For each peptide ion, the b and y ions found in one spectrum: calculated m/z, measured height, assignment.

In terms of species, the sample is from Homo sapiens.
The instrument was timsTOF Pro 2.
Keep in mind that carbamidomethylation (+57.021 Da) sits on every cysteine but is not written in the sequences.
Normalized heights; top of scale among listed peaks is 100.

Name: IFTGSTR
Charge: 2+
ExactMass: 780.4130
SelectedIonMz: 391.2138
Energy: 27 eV
masses: [261.160, 276.167, 363.199, 419.229, 420.220, 521.268, 668.336]
heights: [41, 37, 36, 28, 50, 80, 100]
assignment: ["b2", "y2", "y3", "b4", "y4", "y5", "y6"]

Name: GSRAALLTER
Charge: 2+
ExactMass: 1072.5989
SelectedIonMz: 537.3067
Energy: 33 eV
masses: [304.162, 405.209, 443.236, 518.293, 556.320, 631.377, 669.404, 770.452, 899.495]
heights: [65, 18, 64, 85, 18, 100, 15, 45, 31]
assignment: ["y2", "y3", "b5", "y4", "b6", "y5", "b7", "b8", "b9"]

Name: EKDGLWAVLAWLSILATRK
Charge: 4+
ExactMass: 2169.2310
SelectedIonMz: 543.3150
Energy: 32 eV
masses: [202.634, 544.335, 579.853, 588.383, 788.499, 800.394, 848.477, 899.462, 901.583]
heights: [7, 35, 100, 39, 64, 56, 56, 22, 54]
assignment: ["y3++", "y9++", "y10++", "y5", "y7", "b7", "b15++", "b8", "y8"]